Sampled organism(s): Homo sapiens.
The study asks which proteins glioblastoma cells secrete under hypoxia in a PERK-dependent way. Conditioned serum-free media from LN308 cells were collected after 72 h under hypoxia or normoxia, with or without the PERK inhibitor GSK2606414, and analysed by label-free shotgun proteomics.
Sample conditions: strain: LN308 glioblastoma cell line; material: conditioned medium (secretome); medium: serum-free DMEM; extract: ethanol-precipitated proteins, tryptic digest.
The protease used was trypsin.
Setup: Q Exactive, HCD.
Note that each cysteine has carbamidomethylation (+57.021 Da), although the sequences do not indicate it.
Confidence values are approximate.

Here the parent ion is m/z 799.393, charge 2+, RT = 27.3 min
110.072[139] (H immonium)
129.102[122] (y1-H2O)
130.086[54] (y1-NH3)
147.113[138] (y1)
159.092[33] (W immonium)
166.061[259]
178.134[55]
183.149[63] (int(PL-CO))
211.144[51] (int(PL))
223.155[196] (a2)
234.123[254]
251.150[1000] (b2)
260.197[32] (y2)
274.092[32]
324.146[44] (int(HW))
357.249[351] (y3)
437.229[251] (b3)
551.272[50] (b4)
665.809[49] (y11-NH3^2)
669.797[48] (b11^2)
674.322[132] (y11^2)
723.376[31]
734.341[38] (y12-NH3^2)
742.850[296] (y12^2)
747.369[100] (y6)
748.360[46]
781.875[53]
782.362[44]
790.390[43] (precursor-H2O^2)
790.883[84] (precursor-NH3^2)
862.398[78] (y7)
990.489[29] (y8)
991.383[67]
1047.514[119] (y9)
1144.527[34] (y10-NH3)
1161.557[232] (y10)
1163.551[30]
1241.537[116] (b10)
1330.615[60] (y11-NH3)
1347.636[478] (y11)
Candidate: LHWNGKDCTEPLK [0.99]
Elemental formula: C70H108N20O21S
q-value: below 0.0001
Source protein: Signal peptide, CUB and EGF-like domain-containing protein 3 (SCUBE3, Q8IX30)
Organism: Homo sapiens
Neutral mass: 1596.771 Da